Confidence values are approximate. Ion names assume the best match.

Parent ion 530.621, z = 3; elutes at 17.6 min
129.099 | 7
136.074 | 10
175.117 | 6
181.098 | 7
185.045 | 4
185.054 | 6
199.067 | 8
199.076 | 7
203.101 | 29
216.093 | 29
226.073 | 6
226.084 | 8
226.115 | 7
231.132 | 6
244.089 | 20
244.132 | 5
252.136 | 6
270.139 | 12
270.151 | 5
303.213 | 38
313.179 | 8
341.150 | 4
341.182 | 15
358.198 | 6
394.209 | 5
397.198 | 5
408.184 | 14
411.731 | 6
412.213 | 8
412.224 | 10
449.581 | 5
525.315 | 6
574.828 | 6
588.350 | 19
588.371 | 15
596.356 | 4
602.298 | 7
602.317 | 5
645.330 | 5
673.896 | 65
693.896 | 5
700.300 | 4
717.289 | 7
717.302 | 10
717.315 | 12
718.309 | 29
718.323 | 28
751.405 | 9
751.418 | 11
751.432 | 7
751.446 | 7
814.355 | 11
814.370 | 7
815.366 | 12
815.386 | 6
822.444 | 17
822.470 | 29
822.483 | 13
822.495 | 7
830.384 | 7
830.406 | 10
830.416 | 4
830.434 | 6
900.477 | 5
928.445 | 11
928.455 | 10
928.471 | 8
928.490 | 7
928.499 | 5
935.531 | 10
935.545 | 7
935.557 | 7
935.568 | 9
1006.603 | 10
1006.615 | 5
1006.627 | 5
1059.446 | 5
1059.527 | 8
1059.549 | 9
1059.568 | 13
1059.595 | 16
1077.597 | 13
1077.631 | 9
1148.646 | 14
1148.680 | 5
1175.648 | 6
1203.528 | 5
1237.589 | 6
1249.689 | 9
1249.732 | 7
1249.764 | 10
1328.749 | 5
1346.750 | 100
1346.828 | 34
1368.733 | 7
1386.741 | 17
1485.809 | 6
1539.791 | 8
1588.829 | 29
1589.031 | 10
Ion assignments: 175.117 (y1), 303.213 (y2), 588.350 (y5), 751.405 (y6), 822.444 (y7), 411.731 (y7^2), 935.531 (y8), 1006.603 (y9), 1077.597 (y10), 1148.646 (y11), 574.828 (y11^2), 1249.689 (y12), 1346.750 (y13), 673.896 (y13^2), 449.581 (y13^3), 244.089 (b2), 341.150 (b3), 1059.527 (b11), 1059.595 (y10-H2O), 1328.749 (y13-H2O), 226.084 (b2-H2O), 216.093 (a2), 226.115 (internal TAA-H2O), 244.132 (internal TAA), 341.182 (internal PTAA), 412.224 (internal PTAAA), 136.074 (Imm-Y)
Ranked matches:
1. NEPTAAAIAYGLDKR 99%
Molecular formula: C69H112N20O23 | Monoisotopic mass: 1588.8209 Da | Intensity explained: 40% | Bonds covered: 12 of 14 | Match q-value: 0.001 | Protein match: Endoplasmic reticulum chaperone BiP (HSPA5, P11021) | Taxon: Homo sapiens | Precursor neutral mass: 1588.841 Da | Order taken from the database: N1-E2, L12-D13

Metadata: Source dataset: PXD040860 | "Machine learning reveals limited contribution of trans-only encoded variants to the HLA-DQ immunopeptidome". This one is from Homo sapiens. These are peptides measured without any protease digest. Measured on TripleTOF 5600.